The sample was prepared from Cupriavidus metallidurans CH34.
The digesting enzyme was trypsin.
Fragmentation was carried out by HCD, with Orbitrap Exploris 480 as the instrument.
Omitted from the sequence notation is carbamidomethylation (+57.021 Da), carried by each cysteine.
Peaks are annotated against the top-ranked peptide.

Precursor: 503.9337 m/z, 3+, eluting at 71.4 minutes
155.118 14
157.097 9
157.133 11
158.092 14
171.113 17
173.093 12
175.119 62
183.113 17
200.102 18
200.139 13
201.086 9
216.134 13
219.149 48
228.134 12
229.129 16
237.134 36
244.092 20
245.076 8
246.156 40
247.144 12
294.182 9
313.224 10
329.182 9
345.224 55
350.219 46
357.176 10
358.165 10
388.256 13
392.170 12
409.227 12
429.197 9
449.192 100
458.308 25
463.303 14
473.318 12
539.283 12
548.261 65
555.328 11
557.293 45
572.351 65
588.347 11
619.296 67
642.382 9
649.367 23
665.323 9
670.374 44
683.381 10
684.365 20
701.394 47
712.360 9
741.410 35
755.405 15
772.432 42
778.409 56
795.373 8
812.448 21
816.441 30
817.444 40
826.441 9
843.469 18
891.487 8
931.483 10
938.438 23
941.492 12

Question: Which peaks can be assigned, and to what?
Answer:
y1 +R 175.119
y3 +CG 392.170
y4 +G 449.192
y5 +V 548.261
y6 +A 619.296
b2 +VH 237.134
b3 +L 350.219
b4 +I 463.303
b6 +AD 649.367
b7 +E 778.409
b8 +I 891.487
y1-NH3 158.092
internal AVG 228.134
internal IADE 429.197

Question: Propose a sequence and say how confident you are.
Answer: VHLIADEIAVGCGR (99%)